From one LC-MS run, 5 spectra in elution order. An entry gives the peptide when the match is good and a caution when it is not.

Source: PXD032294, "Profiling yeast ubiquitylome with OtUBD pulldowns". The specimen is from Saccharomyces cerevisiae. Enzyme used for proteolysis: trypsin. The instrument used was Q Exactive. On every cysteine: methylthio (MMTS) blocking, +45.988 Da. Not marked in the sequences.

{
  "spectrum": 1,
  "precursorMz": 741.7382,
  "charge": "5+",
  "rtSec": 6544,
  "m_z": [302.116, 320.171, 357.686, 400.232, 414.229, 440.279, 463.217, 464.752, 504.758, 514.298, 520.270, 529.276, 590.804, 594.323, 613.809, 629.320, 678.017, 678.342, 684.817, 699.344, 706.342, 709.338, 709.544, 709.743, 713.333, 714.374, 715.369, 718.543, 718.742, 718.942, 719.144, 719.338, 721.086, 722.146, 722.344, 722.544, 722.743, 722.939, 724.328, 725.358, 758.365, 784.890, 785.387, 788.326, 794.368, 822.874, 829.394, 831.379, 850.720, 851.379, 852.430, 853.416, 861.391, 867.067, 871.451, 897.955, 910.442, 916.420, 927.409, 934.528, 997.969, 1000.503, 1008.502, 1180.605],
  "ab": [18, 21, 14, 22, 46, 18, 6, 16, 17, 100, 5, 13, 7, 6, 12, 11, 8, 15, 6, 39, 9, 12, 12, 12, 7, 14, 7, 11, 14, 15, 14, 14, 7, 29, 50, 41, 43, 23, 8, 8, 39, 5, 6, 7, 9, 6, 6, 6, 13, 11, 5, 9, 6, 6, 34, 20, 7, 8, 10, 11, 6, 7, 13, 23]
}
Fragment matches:
514.298  y4
629.320  y5 +D
758.365  y6 +E
871.451  y7 +I
1008.502  y8 +H
504.758  y8++
613.809  y10++ +FA
784.890  y13++ +LND
853.416  y14++ +H
910.442  y15++ +N
850.720  y22+++
927.409  y24+++ +TE
463.217  b7++
719.338  y12-H2O++
320.171  b3-H3PO4
714.374  b6-H3PO4
357.686  b6-H3PO4++
414.229  b7-H3PO4++
464.752  b8-H3PO4++
529.276  b9-H3PO4++
722.146  precursor-H3PO4^5
722.344  precursor-H3PO4^5 isotope
722.544  precursor-H3PO4^5 2nd isotope
722.743  precursor-H3PO4^5 3rd isotope
785.387  y13++ isotope
ID: S(+79.97)LHKEHLTEGGNM(+15.99)AFHNHLNDFAHIEDPLER 0.80

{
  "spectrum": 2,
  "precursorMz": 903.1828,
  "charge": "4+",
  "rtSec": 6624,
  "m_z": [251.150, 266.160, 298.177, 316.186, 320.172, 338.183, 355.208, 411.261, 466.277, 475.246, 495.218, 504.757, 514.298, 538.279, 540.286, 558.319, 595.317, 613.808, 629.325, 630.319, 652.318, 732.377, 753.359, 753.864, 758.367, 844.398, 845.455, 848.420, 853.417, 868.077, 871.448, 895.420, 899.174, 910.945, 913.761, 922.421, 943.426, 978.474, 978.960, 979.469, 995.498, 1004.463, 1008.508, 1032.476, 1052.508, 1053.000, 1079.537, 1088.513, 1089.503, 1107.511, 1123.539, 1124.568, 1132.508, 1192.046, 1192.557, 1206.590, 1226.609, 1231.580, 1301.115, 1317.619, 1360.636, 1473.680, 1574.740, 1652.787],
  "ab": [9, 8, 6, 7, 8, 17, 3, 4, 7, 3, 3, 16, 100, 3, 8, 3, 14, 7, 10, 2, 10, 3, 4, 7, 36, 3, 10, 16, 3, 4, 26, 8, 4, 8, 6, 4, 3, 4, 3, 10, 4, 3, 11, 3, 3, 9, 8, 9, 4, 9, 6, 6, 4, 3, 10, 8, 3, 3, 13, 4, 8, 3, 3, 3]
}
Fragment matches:
514.298  y4
629.325  y5 +D
758.367  y6 +E
871.448  y7 +I
1008.508  y8 +H
504.757  y8++
1079.537  y9 +A
1226.609  y10 +F
613.808  y10++
853.417  y14++
978.960  y16++ +HN
1052.508  y17++ +F
338.183  b3 +SLH
466.277  b4 +K
595.317  b5 +E
732.377  b6 +H
845.455  b7 +L
538.279  b9++ +TE
652.318  b12++ +GGN
753.359  b14++ +MA
1652.787  b15 +F
895.420  b16++ +H
1192.046  b21++
1301.115  b23++ +FA
1032.476  b27+++
844.398  y14-H2O++
320.172  b3-H2O
943.426  b17-H2O++
1360.636  b24-H2O++
251.150  internal LH
266.160  internal HK
495.218  internal HIED
753.864  b14++ isotope
979.469  y16++ isotope
1192.557  b21++ isotope
ID: SLHKEHLTEGGNMAFHNHLNDFAHIEDPLER via the M+1 peak 0.80; else SLHKEHLTEGGNMAFHN(+0.98)HLNDFAHIEDPLER 0.20
Deamidation and a 13C precursor both add about 1 Da.

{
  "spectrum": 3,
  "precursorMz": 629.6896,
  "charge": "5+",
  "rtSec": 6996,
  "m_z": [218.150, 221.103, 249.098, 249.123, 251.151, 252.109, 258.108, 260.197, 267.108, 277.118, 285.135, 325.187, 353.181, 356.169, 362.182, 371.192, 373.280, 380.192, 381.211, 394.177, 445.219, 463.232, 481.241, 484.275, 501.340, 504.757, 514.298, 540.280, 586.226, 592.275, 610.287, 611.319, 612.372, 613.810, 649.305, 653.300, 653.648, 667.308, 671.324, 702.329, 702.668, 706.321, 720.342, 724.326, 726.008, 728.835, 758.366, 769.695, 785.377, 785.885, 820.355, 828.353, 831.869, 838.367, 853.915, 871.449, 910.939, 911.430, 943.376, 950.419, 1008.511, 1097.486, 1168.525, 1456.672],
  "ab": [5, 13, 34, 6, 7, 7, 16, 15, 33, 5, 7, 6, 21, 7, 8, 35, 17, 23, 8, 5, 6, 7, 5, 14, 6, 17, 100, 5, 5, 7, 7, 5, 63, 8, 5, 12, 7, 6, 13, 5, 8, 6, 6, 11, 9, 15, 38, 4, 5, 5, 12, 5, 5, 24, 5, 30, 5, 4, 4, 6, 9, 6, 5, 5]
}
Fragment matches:
514.298  y4
758.366  y6 +ED
871.449  y7 +I
1008.511  y8 +H
504.757  y8++
540.280  y9++ +A
613.810  y10++ +F
671.324  y11++ +D
1456.672  y12 +N(+0.98)
728.835  y12++
785.377  y13++ +L
853.915  y14++ +H
910.939  y15++ +N
653.300  y16+++ +H
702.329  y17+++ +F
726.008  y18+++ +A
769.695  y19+++ +M
267.108  b2 +EH
380.192  b3 +L
481.241  b4 +T
610.287  b5 +E
667.308  b6 +G
724.326  b7 +G
838.367  b8 +N
611.319  y5-H2O
249.098  b2-H2O
362.182  b3-H2O
463.232  b4-H2O
592.275  b5-H2O
649.305  b6-H2O
706.321  b7-H2O
820.355  b8-H2O
251.151  internal HL
252.109  internal HN
285.135  internal FH
356.169  internal AFH
702.668  y17+++ isotope
785.885  y13++ isotope
ID: EHLTEGGNMAFHNHLN(+0.98)DFAHIEDPLER 0.99

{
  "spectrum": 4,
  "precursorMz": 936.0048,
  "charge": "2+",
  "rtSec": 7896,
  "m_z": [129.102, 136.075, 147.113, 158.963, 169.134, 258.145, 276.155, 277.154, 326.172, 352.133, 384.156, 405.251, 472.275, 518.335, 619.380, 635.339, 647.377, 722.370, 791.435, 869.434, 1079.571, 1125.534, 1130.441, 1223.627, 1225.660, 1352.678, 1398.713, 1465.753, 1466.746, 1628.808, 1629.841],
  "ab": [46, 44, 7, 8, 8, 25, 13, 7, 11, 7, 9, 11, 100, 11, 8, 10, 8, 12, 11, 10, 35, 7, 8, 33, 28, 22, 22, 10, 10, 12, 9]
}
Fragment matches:
147.113  y1 +K
276.155  y2 +E
472.275  y4 +PV
635.339  y5 +Y
722.370  y6 +S
869.434  y7 +F
1079.571  y9 +PI
1223.627  y11 +GS
1352.678  y12 +E
1465.753  y13 +L
1628.808  y14 +Y
405.251  b3 +KLY
518.335  b4 +L
647.377  b5 +E
791.435  b7 +GS
1398.713  b12
129.102  y1-H2O
258.145  y2-H2O
619.380  a5
277.154  internal LY
326.172  internal PVE
136.075  immonium Y
1466.746  y13 isotope
ID: KLYLEGSPIFSYPVEK via the M+1 peak 0.99

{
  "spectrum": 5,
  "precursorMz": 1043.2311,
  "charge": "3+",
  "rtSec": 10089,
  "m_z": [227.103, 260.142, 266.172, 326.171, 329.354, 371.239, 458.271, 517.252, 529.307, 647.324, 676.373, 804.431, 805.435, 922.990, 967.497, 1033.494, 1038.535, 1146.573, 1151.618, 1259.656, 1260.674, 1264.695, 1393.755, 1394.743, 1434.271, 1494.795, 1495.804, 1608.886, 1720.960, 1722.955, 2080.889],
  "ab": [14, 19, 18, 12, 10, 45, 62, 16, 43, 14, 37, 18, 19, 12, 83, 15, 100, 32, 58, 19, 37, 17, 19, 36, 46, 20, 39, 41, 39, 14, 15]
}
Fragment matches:
371.239  y3 +PVR
458.271  y4 +S
529.307  y5 +A
676.373  y6 +F
804.431  y7 +Q
967.497  y8 +Y
1038.535  y9 +A
1151.618  y10 +L
1264.695  y11 +L
1393.755  y12 +E
1494.795  y13 +T
1720.960  y15 +LL
260.142  b2 +MK
227.103  internal PE
326.171  internal PEV
805.435  y7 isotope
1495.804  y13 isotope
ID: MKPEVEQELAHILLTELLAYQFASPVR via the M+2 peak 0.98